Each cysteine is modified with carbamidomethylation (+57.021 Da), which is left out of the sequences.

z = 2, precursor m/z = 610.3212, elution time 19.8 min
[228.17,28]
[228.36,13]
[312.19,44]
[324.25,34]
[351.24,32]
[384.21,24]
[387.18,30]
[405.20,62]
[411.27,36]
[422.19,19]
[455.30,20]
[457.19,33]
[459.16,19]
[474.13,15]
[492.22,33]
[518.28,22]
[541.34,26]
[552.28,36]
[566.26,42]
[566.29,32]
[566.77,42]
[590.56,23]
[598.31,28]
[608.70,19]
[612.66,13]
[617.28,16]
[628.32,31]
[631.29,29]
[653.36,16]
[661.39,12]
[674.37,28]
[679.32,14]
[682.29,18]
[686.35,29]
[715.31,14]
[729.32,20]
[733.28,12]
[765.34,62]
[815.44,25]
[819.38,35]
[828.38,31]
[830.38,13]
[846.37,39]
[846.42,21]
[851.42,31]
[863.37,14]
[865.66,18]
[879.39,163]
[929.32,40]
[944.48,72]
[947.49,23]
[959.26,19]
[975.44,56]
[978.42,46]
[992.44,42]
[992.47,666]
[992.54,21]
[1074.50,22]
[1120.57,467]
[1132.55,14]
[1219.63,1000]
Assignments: y3 at 405.20, y4 at 518.28, y6 at 765.34, y7 at 879.39, y8 at 992.47, y9 at 1120.57, b2 at 228.17, b4 at 455.30, b7 at 815.44, b8 at 944.48, y3-H2O at 387.18, y8-NH3 at 975.44, y9-NH3^2 at 552.28, p at 1219.63
Potential peptides:
* VKLNSCLEEK [secure, 99%]
Modifications: only the fixed ones; Elemental formula: C51H90N14O18S; Calculated mass: 1218.6278 Da; Share of listed intensity explained: 69%; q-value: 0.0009; Precursor neutral mass: 1218.628 Da; Specificity: one end was not made by the enzyme; Residues the ladder does not order: S5-C6, E9-K10

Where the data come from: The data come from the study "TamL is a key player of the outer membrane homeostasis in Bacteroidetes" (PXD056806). The sample derives from Flavobacterium johnsoniae. The enzyme used for digestion was trypsin. MS/MS acquired on timsTOF Pro.